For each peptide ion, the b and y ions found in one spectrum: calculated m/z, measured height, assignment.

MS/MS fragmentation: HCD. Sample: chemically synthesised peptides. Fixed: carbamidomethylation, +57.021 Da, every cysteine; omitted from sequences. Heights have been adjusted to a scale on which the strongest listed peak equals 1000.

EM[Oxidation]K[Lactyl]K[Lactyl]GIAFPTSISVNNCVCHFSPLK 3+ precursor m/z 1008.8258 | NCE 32
147.11:700 "y1"
260.20:142 "y2"
277.09:557 "b2"
357.25:1000 "y3"
444.28:873 "y4"
459.73:33 "b7(2+)"
477.20:988 "b3"
533.27:60 "b8(2+)"
591.35:258 "y5"
631.29:9 "y10(2+)"
632.32:8 "b10(2+)"
677.32:305 "b4"
728.41:155 "y6"
734.34:109 "b5"
781.37:46 "y13(2+)"
825.43:89 "b14(2+)"
847.42:323 "b6"
918.46:481 "b7"
939.47:48 "b16(2+)"
1019.48:64 "b17(2+)"
1065.53:162 "b8"
1089.53:45 "y19(2+)"
1162.58:98 "b9"
1217.56:72 "b20(2+)"
1261.58:563 "y10"
1263.63:19 "b10"
1291.10:29 "b21(2+)"
1334.61:23 "b22(2+)"
1350.66:27 "b11"
1375.62:256 "y11"
1463.74:25 "b12"
1550.78:9 "b13"
1862.89:12 "y16"

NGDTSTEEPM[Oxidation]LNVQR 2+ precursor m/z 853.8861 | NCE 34
172.07:276 "b2"
175.12:760 "y1"
287.10:279 "b3"
303.18:249 "y2"
388.15:234 "b4"
402.25:124 "y3"
437.23:103 "y7(2+)"
516.29:134 "y4"
629.37:132 "y5"
873.46:1000 "y7"
1002.50:290 "y8"
1131.55:322 "y9"
1232.59:171 "y10"
1319.63:149 "y11"
1420.67:104 "y12"

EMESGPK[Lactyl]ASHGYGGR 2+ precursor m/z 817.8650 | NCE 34
175.12:140 "y1"
232.14:61 "y2"
261.09:281 "b2"
289.16:269 "y3"
367.17:5 "y7(2+)"
390.13:82 "b3"
402.69:25 "y8(2+)"
452.23:188 "y4"
477.16:13 "b4"
502.75:66 "y9(2+)"
509.25:668 "y5"
534.19:29 "b5"
551.28:629 "y10(2+)"
579.79:428 "y11(2+)"
623.30:404 "y12(2+)"
646.31:506 "y6"
687.82:140 "y13(2+)"
733.34:1000 "y7"
753.34:63 "y14(2+)"
804.37:970 "y8"
831.36:17 "b7"
902.39:18 "b8"
989.42:10 "b9"
1004.49:227 "y9"
1101.54:738 "y10"
1126.48:36 "b10"
1158.57:748 "y11"
1183.50:28 "b11"
1245.60:650 "y12"
1346.57:25 "b12"
1374.64:285 "y13"
1403.59:8 "b13"
1460.61:14 "b14"
1505.68:8 "y14"

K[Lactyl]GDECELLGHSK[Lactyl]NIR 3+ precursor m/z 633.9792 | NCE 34
175.12:204 "y1"
258.14:156 "b2"
288.20:47 "y2"
373.17:200 "b3"
402.25:52 "y3"
413.73:144 "y6(2+)"
442.24:119 "y7(2+)"
498.78:107 "y8(2+)"
502.21:66 "b4"
555.32:86 "y9(2+)"
602.36:86 "y4"
619.85:52 "y10(2+)"
689.39:485 "y5"
826.45:268 "y6"
850.41:158 "y14(2+)"
883.47:1000 "y7"
996.56:404 "y8"
1109.64:161 "y9"
1238.69:75 "y10"

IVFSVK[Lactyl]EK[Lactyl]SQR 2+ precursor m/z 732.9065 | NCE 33
175.12:320 "y1"
213.16:654 "b2"
303.18:151 "y2"
360.23:44 "b3"
390.21:267 "y3"
460.25:94 "y6(2+)"
509.78:51 "y7(2+)"
590.33:270 "y4"
719.37:580 "y5"
919.48:1000 "y6"
1018.55:441 "y7"
1105.58:860 "y8"
1252.65:913 "y9"
1351.72:78 "y10"

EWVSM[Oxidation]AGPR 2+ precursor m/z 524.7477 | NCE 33
175.12:83 "y1"
272.17:125 "y2"
274.14:21 "y5(2+)"
316.13:178 "b2"
317.65:68 "y6(2+)"
329.19:219 "y3"
367.19:33 "y7(2+)"
400.23:350 "y4"
415.20:10 "b3"
460.23:5 "y8(2+)"
502.23:5 "b4"
547.27:167 "y5"
634.30:1000 "y6"
733.37:573 "y7"
919.45:9 "y8"

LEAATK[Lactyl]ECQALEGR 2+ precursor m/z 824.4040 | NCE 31
175.12:167 "y1"
232.14:741 "y2"
243.13:1000 "b2"
314.17:729 "b3"
361.18:477 "y3"
385.21:153 "b4"
474.27:357 "y4"
486.26:79 "b5"
545.30:316 "y5"
581.78:3 "y9(2+)"
673.36:234 "y6"
686.37:82 "b6"
767.86:7 "y13(2+)"
815.41:75 "b7"
975.45:3 "b8"
1263.60:2 "y10"
1473.69:10 "b13"

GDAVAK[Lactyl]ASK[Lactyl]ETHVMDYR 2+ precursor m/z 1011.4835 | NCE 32
173.06:12 "b2"
175.12:95 "y1"
244.09:420 "b3"
338.18:1000 "y2"
343.16:188 "b4"
414.20:171 "b5"
453.21:127 "y3"
551.27:1 "b10(2+)"
584.25:241 "y4"
614.31:140 "b6"
669.31:19 "y10(2+)"
683.32:145 "y5"
685.35:104 "b7"
704.83:31 "y11(2+)"
772.38:30 "b8"
804.89:135 "y12(2+)"
820.38:150 "y6"
840.41:156 "y13(2+)"
889.94:64 "y14(2+)"
921.42:200 "y7"
925.46:82 "y15(2+)"
972.50:21 "b9"
982.97:2 "y16(2+)"
1050.47:172 "y8"
1101.54:19 "b10"
1202.59:23 "b11"
1250.58:119 "y9"
1337.62:373 "y10"
1339.65:114 "b12"
1408.65:369 "y11"
1438.72:71 "b13"
1569.76:28 "b14"
1608.77:103 "y12"
1679.81:98 "y13"
1684.78:150 "b15"
1778.87:3 "y14"
1847.85:9 "b16"

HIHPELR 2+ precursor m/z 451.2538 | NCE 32
175.12:312 "y1"
243.13:15 "b4(2+)"
251.15:644 "b2"
288.20:252 "y2"
307.66:2 "b5(2+)"
326.18:171 "y5(2+)"
382.72:73 "y6(2+)"
388.21:102 "b3"
417.25:23 "y3"
514.30:474 "y4"
614.30:64 "b5"
651.36:1000 "y5"
727.39:7 "b6"
764.44:135 "y6"

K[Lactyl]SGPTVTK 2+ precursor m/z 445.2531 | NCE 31
147.11:385 "y1"
248.16:532 "y2"
288.16:252 "b2"
345.18:186 "b3"
347.23:273 "y3"
442.23:63 "b4"
448.28:22 "y4"
543.28:57 "b5"
545.33:157 "y5"
602.35:886 "y6"
642.35:63 "b6"
689.38:1000 "y7"
743.39:22 "b7"

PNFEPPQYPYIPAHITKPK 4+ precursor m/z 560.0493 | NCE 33
147.11:99 "y1"
212.10:136 "b2"
244.17:236 "y2"
359.17:121 "b3"
362.23:97 "y6(2+)"
372.26:25 "y3"
422.25:177 "y11(3+)"
446.27:356 "y8(2+)"
473.31:99 "y4"
488.21:432 "b4"
502.82:199 "y9(2+)"
583.99:26 "y15(3+)"
584.35:49 "y10(2+)"
585.27:519 "b5"
586.39:100 "y5"
632.87:360 "y11(2+)"
682.32:93 "b6"
714.41:64 "y12(2+)"
723.45:70 "y6"
794.49:45 "y7"
810.38:546 "b7"
891.54:1000 "y8"
973.44:64 "b8"
997.51:24 "b17(2+)"
1004.63:112 "y9"
1167.69:54 "y10"
1264.74:29 "y11"

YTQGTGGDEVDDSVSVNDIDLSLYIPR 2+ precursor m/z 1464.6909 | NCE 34
175.12:263 "y1"
265.12:43 "b2"
272.17:1000 "y2"
385.26:324 "y3"
393.18:51 "b3"
548.32:341 "y4"
661.40:193 "y5"
748.44:385 "y6"
780.32:50 "b8"
861.52:691 "y7"
909.36:54 "b9"
976.55:415 "y8"
1089.63:367 "y9"
1204.66:225 "y10"
1318.70:584 "y11"
1417.77:195 "y12"
1504.80:752 "y13"
1603.87:111 "y14"
1690.90:169 "y15"
1805.93:98 "y16"
1920.95:92 "y17"

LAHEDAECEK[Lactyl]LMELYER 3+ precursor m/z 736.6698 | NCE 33
175.12:242 "y1"
226.12:17 "b4(2+)"
304.16:86 "y2"
322.19:89 "b3"
451.23:69 "b4"
467.22:249 "y3"
566.26:113 "b5"
577.30:17 "y8(2+)"
580.31:345 "y4"
637.29:164 "b6"
709.35:553 "y5"
766.34:252 "b7"
840.39:1000 "y6"
953.48:593 "y7"
1153.59:164 "y8"
1282.63:45 "y9"

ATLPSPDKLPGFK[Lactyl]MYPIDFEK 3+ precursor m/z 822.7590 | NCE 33
147.11:168 "y1"
173.09:212 "b2"
276.16:58 "y2"
286.18:18 "b3"
326.17:129 "y5(2+)"
374.70:80 "y6(2+)"
383.23:20 "b4"
423.22:217 "y3"
470.26:39 "b5"
538.25:212 "y4"
621.81:20 "y9(2+)"
651.33:58 "y5"
695.34:62 "y10(2+)"
712.89:38 "b13(2+)"
748.39:1000 "y6"
772.38:167 "y12(2+)"
810.44:30 "b8"
828.92:21 "y13(2+)"
892.97:31 "y14(2+)"
911.45:439 "y7"
923.52:87 "b9"
999.01:174 "y16(2+)"
1042.49:394 "y8"
1091.05:134 "y18(2+)"
1224.66:46 "b12"
1242.61:123 "y9"
1389.68:59 "y10"
1446.70:72 "y11"
1543.75:675 "y12"
1656.83:50 "y13"